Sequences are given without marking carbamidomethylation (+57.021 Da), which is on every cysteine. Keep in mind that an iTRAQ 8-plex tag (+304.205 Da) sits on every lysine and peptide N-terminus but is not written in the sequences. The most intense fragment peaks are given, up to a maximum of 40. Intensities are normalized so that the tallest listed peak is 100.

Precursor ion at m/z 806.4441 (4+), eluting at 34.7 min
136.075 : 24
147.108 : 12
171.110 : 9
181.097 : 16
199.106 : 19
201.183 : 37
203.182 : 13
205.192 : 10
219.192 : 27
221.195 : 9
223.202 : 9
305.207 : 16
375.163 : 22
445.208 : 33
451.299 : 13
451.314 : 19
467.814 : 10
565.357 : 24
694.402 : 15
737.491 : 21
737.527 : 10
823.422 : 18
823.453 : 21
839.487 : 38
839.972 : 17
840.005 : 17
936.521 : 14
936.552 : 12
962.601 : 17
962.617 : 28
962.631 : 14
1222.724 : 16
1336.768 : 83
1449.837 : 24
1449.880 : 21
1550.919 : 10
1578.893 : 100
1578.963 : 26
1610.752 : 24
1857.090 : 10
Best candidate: KGPAPYNLEVPTYTFLEENK, almost certain
Modified residues: only the fixed ones; Calculated mass: 3221.7740 Da; Measured neutral mass: 3221.747 Da; Residues the ladder does not order: G2-A4, P5-Y6, P11-F15
Assignments:
136.075 : 24 <Imm-Y>
147.108 : 12 <?>
171.110 : 9 <internal PT-CO>
181.097 : 16 <internal PT-H2O>
199.106 : 19 <internal PT>
201.183 : 37 <?>
203.182 : 13 <?>
205.192 : 10 <?>
219.192 : 27 <?>
221.195 : 9 <?>
223.202 : 9 <?>
305.207 : 16 <?>
375.163 : 22 <internal PYN>
445.208 : 33 <?>
451.299 : 13 <?>
451.314 : 19 <y1>
467.814 : 10 <?>
565.357 : 24 <y2>
694.402 : 15 <y3>
737.491 : 21 <?>
737.527 : 10 <b1>
823.422 : 18 <?>
823.453 : 21 <y4>
839.487 : 38 <b10 2+>
839.972 : 17 <?>
840.005 : 17 <?>
936.521 : 14 <y5>
936.552 : 12 <?>
962.601 : 17 <?>
962.617 : 28 <?>
962.631 : 14 <b4>
1222.724 : 16 <b6>
1336.768 : 83 <b7>
1449.837 : 24 <?>
1449.880 : 21 <b8>
1550.919 : 10 <?>
1578.893 : 100 <b9>
1578.963 : 26 <?>
1610.752 : 24 <?>
1857.090 : 10 <?>

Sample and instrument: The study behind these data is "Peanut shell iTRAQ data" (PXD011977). The sample originates from Arachis hypogaea. Sample details: run type: fraction series; material: shell; extract: high-pH reversed-phase peptide fraction; itraq channels: mixed treatment conditions. Proteolysis was carried out with trypsin. Instrument for these spectra: TripleTOF 5600.